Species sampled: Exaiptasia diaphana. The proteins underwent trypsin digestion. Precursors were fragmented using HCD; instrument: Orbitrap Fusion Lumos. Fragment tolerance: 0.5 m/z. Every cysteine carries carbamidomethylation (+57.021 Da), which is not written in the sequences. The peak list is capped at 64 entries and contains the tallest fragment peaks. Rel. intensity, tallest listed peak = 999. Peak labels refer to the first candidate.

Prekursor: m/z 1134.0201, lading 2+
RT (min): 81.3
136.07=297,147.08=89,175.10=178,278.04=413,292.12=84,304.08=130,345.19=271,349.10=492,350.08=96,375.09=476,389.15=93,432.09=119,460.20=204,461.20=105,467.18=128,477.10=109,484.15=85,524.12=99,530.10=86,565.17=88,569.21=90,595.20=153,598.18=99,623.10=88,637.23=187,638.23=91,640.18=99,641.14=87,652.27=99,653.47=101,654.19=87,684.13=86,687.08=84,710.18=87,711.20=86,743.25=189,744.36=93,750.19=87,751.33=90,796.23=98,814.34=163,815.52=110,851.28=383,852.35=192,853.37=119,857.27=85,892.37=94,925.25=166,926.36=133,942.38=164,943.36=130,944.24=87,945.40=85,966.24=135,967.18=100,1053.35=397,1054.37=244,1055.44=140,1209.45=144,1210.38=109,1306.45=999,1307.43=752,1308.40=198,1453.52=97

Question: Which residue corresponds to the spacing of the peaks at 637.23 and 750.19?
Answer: Taking the difference yields 112.96, in agreement with leucine or isoleucine (L/I), residue mass 113.08.

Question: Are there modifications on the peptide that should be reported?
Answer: No modifications to list.

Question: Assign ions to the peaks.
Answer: 175.10 -> y1 +R | 304.08 -> y2 +E | 375.09 -> y3 +A | 637.23 -> y5 +FD | 750.19 -> y6 +I | 851.28 -> y7 +T | 966.24 -> y8 +D | 1053.35 -> y9 +S | 1209.45 -> y11 +GV | 1306.45 -> y12 +P | 1453.52 -> y13 +F | 278.04 -> b2 +YN | 349.10 -> b3 +A | 569.21 -> b5 +YG | 640.18 -> b6 +A | 623.10 -> b6-NH3 | 710.18 -> b7-NH3 | 796.23 -> b8-H2O | 484.15 -> a4 | 814.34 -> b8 or y15²⁺ | 350.08 -> b3+i | 638.23 -> y5+i | 852.35 -> y7+i | 967.18 -> y8+i | 1054.37 -> y9+i | 1210.38 -> y11+i | 1307.43 -> y12+i

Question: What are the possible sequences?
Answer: {"YNAYGASSFPGVSDTIFDAER": "99%"}